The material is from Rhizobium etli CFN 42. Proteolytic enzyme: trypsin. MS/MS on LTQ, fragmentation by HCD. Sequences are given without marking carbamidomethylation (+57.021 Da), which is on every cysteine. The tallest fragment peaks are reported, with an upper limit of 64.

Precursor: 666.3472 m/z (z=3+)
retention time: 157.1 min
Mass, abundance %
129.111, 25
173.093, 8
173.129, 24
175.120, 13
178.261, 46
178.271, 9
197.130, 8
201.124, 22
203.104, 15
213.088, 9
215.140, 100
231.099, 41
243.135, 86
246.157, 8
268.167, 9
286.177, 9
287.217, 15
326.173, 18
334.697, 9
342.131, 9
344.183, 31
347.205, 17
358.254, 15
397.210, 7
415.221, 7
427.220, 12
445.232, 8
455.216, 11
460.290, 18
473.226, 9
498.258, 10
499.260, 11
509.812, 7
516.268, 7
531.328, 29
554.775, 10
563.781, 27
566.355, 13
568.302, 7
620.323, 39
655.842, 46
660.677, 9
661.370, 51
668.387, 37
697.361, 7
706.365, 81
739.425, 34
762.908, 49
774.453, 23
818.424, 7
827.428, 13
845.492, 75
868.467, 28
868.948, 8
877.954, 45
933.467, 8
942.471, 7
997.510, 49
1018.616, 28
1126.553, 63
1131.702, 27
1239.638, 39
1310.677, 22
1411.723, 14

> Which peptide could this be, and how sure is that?
LETELTALEEEAHALTAR
Match confidence: 0.99
Alternatives: nothing close

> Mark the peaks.
mz,ion
175.120,y1
246.157,y2
347.205,y3
460.290,y4
531.328,y5
668.387,y6
334.697,y6²⁺
739.425,y7
868.467,y8
997.510,y9
499.260,y9²⁺
1126.553,y10
563.781,y10²⁺
1239.638,y11
620.323,y11²⁺
1310.677,y12
655.842,y12²⁺
1411.723,y13
706.365,y13²⁺
762.908,y14²⁺
827.428,y15²⁺
877.954,y16²⁺
942.471,y17²⁺
243.135,b2
344.183,b3
473.226,b4
554.775,y10-H2O²⁺
697.361,y13-H2O²⁺
818.424,y15-H2O²⁺
868.948,y16-H2O²⁺
933.467,y17-H2O²⁺
326.173,b3-H2O
455.216,b4-H2O
568.302,b5-H2O
215.140,a2
445.232,a4
660.677,p-NH3³⁺
173.093,internal TA
203.104,internal ET-CO
213.088,internal ET-H2O
231.099,internal ET
268.167,internal LTA-H2O
286.177,internal LTA
415.221,internal ELTA

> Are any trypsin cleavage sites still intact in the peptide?
No.

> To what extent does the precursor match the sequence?
Calculated m/z 666.3444 implies an error of +4.2 ppm.